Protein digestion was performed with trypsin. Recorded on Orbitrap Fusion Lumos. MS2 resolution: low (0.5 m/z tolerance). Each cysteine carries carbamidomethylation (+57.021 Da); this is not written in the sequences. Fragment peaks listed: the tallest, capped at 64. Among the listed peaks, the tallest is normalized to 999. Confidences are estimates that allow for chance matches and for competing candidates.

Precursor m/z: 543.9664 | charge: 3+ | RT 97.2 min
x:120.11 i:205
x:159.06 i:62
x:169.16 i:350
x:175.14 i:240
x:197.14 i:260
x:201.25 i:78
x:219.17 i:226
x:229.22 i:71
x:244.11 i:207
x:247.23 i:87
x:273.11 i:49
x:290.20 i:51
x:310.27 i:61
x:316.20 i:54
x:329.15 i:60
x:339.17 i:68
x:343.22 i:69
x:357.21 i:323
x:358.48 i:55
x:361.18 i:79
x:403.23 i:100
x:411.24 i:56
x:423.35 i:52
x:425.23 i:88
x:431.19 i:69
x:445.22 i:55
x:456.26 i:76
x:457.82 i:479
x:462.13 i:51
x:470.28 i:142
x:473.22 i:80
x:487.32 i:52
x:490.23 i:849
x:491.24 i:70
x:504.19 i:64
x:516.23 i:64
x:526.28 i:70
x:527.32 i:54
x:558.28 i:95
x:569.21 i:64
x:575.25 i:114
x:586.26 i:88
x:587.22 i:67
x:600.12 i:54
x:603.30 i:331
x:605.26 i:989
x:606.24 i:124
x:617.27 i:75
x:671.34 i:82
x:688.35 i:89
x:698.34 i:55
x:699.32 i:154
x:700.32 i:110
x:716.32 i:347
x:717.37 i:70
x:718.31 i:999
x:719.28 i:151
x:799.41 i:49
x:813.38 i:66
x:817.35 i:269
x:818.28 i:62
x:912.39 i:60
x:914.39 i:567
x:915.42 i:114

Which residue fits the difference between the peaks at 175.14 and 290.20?
gap=115.06; residue=aspartate (D); residue mass=115.03

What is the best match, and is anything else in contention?
* FVNELLPVIDSLDR - 0.99

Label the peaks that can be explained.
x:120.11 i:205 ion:F immonium
x:159.06 i:62 ion:unassigned
x:169.16 i:350 ion:unassigned
x:175.14 i:240 ion:y1
x:197.14 i:260 ion:unassigned
x:201.25 i:78 ion:unassigned
x:219.17 i:226 ion:a2
x:229.22 i:71 ion:unassigned
x:244.11 i:207 ion:unassigned
x:247.23 i:87 ion:b2
x:273.11 i:49 ion:y2-NH3
x:290.20 i:51 ion:y2
x:310.27 i:61 ion:unassigned
x:316.20 i:54 ion:unassigned
x:329.15 i:60 ion:unassigned
x:339.17 i:68 ion:unassigned
x:343.22 i:69 ion:b3-H2O
x:357.21 i:323 ion:unassigned
x:358.48 i:55 ion:unassigned
x:361.18 i:79 ion:b3
x:403.23 i:100 ion:y3
x:411.24 i:56 ion:unassigned
x:423.35 i:52 ion:unassigned
x:425.23 i:88 ion:unassigned
x:431.19 i:69 ion:unassigned
x:445.22 i:55 ion:unassigned
x:456.26 i:76 ion:unassigned
x:457.82 i:479 ion:y8²⁺
x:462.13 i:51 ion:unassigned
x:470.28 i:142 ion:unassigned
x:473.22 i:80 ion:b4-NH3 or y4-NH3
x:487.32 i:52 ion:unassigned
x:490.23 i:849 ion:y4 or b4
x:491.24 i:70 ion:unassigned
x:504.19 i:64 ion:unassigned
x:516.23 i:64 ion:unassigned
x:526.28 i:70 ion:unassigned
x:527.32 i:54 ion:unassigned
x:558.28 i:95 ion:unassigned
x:569.21 i:64 ion:unassigned
x:575.25 i:114 ion:a5
x:586.26 i:88 ion:b5-NH3
x:587.22 i:67 ion:unassigned
x:600.12 i:54 ion:unassigned
x:603.30 i:331 ion:b5
x:605.26 i:989 ion:y5
x:606.24 i:124 ion:y5 M+1
x:617.27 i:75 ion:unassigned
x:671.34 i:82 ion:b12²⁺
x:688.35 i:89 ion:a6
x:698.34 i:55 ion:b6-H2O
x:699.32 i:154 ion:b6-NH3
x:700.32 i:110 ion:unassigned
x:716.32 i:347 ion:b6
x:717.37 i:70 ion:b6 M+1
x:718.31 i:999 ion:y6
x:719.28 i:151 ion:y6 M+1
x:799.41 i:49 ion:y7-H2O
x:813.38 i:66 ion:b7
x:817.35 i:269 ion:y7
x:818.28 i:62 ion:y7 M+1
x:912.39 i:60 ion:b8
x:914.39 i:567 ion:y8
x:915.42 i:114 ion:y8 M+1